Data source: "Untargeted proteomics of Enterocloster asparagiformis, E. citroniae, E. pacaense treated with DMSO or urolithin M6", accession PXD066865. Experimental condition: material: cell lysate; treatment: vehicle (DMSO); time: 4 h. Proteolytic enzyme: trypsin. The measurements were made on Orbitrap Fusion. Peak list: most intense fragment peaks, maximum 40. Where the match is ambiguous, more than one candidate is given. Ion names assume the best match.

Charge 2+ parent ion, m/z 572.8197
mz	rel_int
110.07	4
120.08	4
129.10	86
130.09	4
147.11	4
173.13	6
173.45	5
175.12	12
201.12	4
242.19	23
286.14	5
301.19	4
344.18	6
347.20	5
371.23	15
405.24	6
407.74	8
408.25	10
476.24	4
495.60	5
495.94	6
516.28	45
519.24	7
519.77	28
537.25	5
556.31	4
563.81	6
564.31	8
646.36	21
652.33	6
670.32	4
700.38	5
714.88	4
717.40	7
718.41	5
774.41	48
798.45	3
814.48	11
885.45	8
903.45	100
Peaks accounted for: 175.12 y1, 242.19 b2, 347.20 y3, 371.23 b3, 476.24 y4, 516.28 y10++, 556.31 b6, 563.81 precursor-H2O++, 564.31 precursor-NH3++, 717.40 y7, 774.41 y8, 885.45 y9-H2O, 903.45 y9
Plausible peptides: {"LKEGAGLEATR": "99%"}
Mods: none
Formula: C48H85N15O17
Calculated monoisotopic mass: 1143.6248 Da
Precursor error: +0.1 ppm
Cleavages seen: 8 of 10
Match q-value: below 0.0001
Protein match: NLPA lipoprotein (CLOSTASPAR_03653, C0D313)